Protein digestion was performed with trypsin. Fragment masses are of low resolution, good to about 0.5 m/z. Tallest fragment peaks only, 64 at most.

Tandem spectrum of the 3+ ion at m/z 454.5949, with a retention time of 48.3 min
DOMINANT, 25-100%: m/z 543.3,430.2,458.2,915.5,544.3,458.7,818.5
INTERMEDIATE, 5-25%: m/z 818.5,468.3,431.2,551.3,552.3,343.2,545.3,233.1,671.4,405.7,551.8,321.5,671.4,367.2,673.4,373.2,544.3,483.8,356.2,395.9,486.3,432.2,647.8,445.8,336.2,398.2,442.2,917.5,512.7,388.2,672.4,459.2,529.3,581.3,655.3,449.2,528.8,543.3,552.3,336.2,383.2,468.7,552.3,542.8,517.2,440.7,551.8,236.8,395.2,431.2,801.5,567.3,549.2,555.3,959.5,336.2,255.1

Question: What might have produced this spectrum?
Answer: FLWPFKLSAPR, 99%

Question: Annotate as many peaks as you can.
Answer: a2 233.1, y2-NH3 255.1, y6(2+) 336.2, y3 343.2, y4 430.2, y4 M+1 431.2, y8(2+) 458.2, y5 543.3, y9(2+) 551.3, y6 671.4, b6-H2O or y7-NH3 801.5, y7 818.5, y8 915.5

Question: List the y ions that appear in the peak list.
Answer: y3, y4, y5, y6, y7, y8 and y9.

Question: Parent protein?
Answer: 60S large subunit ribosomal protein uL30 (A0A7L5NWJ9), residues 201 to 211.

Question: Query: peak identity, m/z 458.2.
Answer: m/z: 458.2 | Ion: y8(2+) | Description: the last 8 residues (PFKLSAPR), charge 2+